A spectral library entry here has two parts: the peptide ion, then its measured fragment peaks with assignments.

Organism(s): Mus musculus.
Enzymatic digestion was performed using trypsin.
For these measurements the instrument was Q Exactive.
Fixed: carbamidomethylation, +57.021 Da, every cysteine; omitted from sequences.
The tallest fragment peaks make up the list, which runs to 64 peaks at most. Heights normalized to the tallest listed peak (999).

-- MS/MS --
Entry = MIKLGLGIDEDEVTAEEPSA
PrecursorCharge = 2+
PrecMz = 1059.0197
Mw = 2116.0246
102.054 <22> (imm. E)
110.071 <43>
120.081 <34>
126.055 <40>
129.102 <158>
136.075 <132>
138.054 <53>
157.097 <51>
177.087 <173> (y2)
185.091 <199>
201.087 <24>
201.123 <52>
204.086 <61>
209.091 <18>
217.135 <18> (a2)
229.118 <54>
241.079 <22>
245.129 <23> (b2)
256.128 <38> (y3-H2O)
259.092 <41>
274.139 <999> (y3)
385.171 <42> (y4-H2O)
392.181 <68>
403.179 <53> (y4)
472.238 <26>
486.305 <23> (b4)
582.397 <24>
603.256 <24> (y6)
635.299 <21>
656.416 <23> (b6)
660.301 <41>
735.861 <20>
759.368 <29>
848.411 <18>
904.947 <28>
941.517 <20>
972.753 <18>
986.036 <20>
1021.278 <39>
1030.526 <21>
1034.478 <54>
1040.510 <21>
1070.534 <21>
1072.537 <19>
1074.754 <18>
1118.553 <18>
1121.512 <100>
1122.494 <30>
1169.592 <31>
1185.605 <24> (b11)
1216.588 <18>
1234.573 <100>
1235.592 <47>
1241.606 <20>
1300.237 <22>
1314.636 <31> (b12)
1333.645 <29>
1413.696 <93>
1585.802 <34> (b15)
1599.750 <21>
1714.807 <62>
1715.837 <31>
1825.873 <24> (b17-H2O)
1842.894 <202>
Estimated confidence: very high, 99%